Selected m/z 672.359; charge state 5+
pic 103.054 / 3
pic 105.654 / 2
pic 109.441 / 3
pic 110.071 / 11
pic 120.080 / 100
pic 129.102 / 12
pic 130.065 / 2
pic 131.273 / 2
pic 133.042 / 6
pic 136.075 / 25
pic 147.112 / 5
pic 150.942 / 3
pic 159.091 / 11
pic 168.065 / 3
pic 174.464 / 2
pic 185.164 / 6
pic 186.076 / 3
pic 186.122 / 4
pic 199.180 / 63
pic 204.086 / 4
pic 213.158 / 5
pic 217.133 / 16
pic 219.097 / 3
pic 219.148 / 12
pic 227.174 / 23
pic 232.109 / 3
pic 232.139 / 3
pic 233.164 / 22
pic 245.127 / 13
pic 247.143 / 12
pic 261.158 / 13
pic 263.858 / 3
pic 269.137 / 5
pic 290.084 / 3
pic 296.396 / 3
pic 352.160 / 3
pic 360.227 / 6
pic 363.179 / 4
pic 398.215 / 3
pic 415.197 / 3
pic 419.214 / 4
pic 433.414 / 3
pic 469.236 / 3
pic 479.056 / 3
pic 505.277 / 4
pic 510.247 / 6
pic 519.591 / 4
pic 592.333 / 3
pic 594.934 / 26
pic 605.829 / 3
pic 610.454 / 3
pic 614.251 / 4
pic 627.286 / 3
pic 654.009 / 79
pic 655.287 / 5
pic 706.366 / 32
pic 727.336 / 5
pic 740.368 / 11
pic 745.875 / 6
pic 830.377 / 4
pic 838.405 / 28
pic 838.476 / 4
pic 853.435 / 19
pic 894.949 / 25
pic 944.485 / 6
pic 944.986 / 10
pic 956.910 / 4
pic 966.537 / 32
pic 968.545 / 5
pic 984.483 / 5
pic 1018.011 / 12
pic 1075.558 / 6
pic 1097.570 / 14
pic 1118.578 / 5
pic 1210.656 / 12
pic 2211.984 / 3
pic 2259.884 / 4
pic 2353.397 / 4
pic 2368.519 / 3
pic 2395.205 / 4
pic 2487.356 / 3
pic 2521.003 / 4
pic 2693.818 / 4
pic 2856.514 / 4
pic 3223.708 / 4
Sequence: LLIFHVDQPFLFVLWDQQHKFPVFMGR, probability 0.99
Molecular formula: C165H237N39O35S
Monoisotopic mass: 3356.7685 Da
Matched intensity: 61%
Bond coverage: 14 of 26
Species: Equus caballus
Measured neutral mass: 3356.759 Da
Residues whose order the peaks leave open: I3-D7, P9-F10, W15-Q18, H19-K20, P22-V23, G26-R27
Marked peaks: imm(H) (110.071) | imm(F) (120.080) | imm(W) (159.091) | int(VL-CO) (185.164) | a2 (199.180) | int(VL) (213.158) | int(PF-CO) (217.133) | int(FV-CO) (219.148) | b2 (227.174) | y2 (232.139) | int(IF-CO) (233.164) | int(PF) (245.127) | int(FV) (247.143) | int(IF) (261.158) | int(HVD) (352.160) | int(LFV) (360.227) | y3 (363.179) | int(IFH) (398.215) | int(LWD) (415.197) | int(PFLF) (505.277) | y4 (510.247) | b10++ (605.829) | y6 (706.366) | y13++ (838.405) | b7 (838.476) | y7 (853.435) | y14++ (894.949) | y15++ (944.485) | y15++ isotope (944.986) | b8 (966.537) | y16++ (1018.011) | y9 (1118.578) | b10 (1210.656)

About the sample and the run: The sample under study is from Equus caballus. Sample conditions: material: pregnant mare serum gonadotropin product; product: company B. Digestion was done with trypsin. Instrument: Q Exactive.